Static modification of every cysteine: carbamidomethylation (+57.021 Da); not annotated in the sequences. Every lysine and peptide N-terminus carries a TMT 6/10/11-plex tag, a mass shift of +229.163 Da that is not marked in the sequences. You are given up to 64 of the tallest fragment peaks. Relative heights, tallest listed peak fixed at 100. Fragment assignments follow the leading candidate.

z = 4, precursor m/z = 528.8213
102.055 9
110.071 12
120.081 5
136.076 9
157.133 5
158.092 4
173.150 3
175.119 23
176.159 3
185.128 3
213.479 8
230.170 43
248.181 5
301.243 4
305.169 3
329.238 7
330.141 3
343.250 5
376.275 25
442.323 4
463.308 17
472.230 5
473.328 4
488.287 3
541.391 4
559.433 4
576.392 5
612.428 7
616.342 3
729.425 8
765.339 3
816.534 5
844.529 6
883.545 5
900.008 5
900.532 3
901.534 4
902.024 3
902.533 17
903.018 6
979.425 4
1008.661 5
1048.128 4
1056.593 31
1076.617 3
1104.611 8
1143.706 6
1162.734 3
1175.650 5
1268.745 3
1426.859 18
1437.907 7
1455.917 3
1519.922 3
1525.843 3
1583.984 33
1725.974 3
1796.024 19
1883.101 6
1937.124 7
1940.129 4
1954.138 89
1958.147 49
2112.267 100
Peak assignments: {"y1": 376.275, "y5": 1008.661, "y7": 1268.745, "y9": 1525.843, "b3": 844.529, "b4++": 488.287, "b5": 1104.611, "b6": 1175.650, "a1": 559.433, "a3": 816.534, "a5": 1076.617, "p": 2112.267, "imm. E": 102.055, "imm. F": 120.081, "cleaved tag": 230.170}
Peptide: KQEMEAFGKK
How sure: 90%
PTMs: only the fixed ones | Formula: C84[13C]16H166N18[15N]4O24S | Backbone bonds with an ion: 6 of 9 | Measured neutral mass: 2111.256 Da

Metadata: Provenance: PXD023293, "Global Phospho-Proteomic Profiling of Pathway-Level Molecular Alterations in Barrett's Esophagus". The sample was prepared from Homo sapiens. Sample conditions: material: esophageal biopsy; multiplexed: Barrett's esophagus, paired adjacent normal and non-Barrett's control biopsies. Digestion: trypsin. The mass spectrometer was Q Exactive HF-X. These are deconvoluted peaks, so an ion of higher charge, the precursor included, can appear at its 1+ m/z.